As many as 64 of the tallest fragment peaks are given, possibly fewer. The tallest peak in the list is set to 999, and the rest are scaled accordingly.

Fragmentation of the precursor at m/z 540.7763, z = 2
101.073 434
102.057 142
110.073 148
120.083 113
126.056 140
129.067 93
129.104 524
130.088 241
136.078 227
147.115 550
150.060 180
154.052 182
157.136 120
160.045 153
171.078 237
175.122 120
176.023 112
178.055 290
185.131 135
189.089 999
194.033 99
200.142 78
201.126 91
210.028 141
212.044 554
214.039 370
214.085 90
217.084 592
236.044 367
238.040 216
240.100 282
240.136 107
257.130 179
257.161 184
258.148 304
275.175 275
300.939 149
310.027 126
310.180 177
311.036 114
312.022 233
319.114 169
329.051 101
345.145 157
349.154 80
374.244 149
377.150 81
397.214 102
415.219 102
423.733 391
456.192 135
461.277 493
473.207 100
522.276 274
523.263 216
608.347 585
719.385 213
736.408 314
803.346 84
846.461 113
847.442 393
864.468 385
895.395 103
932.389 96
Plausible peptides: {"SEQQFSVQK": "confident"}
Mods: none | Chemical formula: C46H73N13O17 | Residues whose order the peaks leave open: S1-E2
Assigned peaks: 101.073 [immonium Q] | 102.057 [immonium E] | 120.083 [immonium F] | 129.104 [y1-H2O] | 130.088 [y1-NH3] | 147.115 [y1] | 189.089 [a2] | 217.084 [b2] | 257.130 [QQ internal] | 258.148 [y2-NH3] | 275.175 [y2] | 345.145 [b3] | 374.244 [y3] | 423.733 [y7-H2O++] | 461.277 [y4] | 473.207 [b4] | 608.347 [y5] | 719.385 [y6-NH3] | 736.408 [y6] | 846.461 [y7-H2O] | 847.442 [y7-NH3] | 864.468 [y7]

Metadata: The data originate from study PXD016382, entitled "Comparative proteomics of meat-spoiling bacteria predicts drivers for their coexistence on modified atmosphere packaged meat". Sample conditions: material: bacterial cells; medium: meat simulation medium; time: exponential growth phase. Enzymatic digestion was performed using trypsin. Spectra from Q Exactive HF-X, fragmentation method HCD.